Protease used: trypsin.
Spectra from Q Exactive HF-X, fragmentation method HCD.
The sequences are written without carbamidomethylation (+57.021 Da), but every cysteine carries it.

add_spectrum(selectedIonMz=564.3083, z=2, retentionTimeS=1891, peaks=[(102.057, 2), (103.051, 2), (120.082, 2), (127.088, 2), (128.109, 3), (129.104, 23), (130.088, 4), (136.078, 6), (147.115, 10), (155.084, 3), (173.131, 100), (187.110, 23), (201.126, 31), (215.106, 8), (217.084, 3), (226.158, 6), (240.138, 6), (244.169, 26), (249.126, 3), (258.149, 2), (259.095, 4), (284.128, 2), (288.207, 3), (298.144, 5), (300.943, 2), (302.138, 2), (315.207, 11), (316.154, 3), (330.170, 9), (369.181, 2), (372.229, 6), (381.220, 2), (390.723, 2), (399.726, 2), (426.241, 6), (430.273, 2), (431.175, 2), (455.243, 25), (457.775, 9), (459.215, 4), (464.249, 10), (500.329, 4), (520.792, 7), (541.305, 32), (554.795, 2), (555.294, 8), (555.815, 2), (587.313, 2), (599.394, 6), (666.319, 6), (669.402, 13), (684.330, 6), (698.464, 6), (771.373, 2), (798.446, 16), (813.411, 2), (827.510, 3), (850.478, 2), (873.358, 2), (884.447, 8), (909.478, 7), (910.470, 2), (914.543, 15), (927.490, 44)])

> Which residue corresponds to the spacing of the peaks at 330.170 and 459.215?
The distance between the peaks is 129.045, which fits the residue mass of glutamate (E), 129.043.

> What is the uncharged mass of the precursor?
1126.602 Da. Working: subtract the proton mass 1.00728 from the m/z, then multiply by 2.

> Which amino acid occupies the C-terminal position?
Lysine, written K.

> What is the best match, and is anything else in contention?
SIEEKPEAPK (secure, 99%)

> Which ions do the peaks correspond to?
imm E: 102.057
y(1)-H2O: 129.104
y(1)-NH3: 130.088
y(1): 147.115
a(2): 173.131
b(2): 201.126
y(2)-H2O: 226.158
int. EK-H2O: 240.138
y(2): 244.169
int. EK: 258.149
int. EE: 259.095
int. PEA: 298.144
y(3): 315.207
b(3): 330.170
y(7)-H2O²⁺: 390.723
y(7)²⁺: 399.726
y(4)-H2O: 426.241
y(8)-H2O²⁺: 455.243
b(4): 459.215
y(8)²⁺: 464.249
y(9)²⁺: 520.792
y(5): 541.305
b(5): 587.313
y(6): 669.402
y(7): 798.446
b(7): 813.411
b(8): 884.447
y(8)-H2O: 909.478
y(8)-NH3: 910.470
y(8): 927.490

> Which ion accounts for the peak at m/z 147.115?
The peak at m/z 147.115 is the ion y(1), which here means the last residue (K), charge 1+.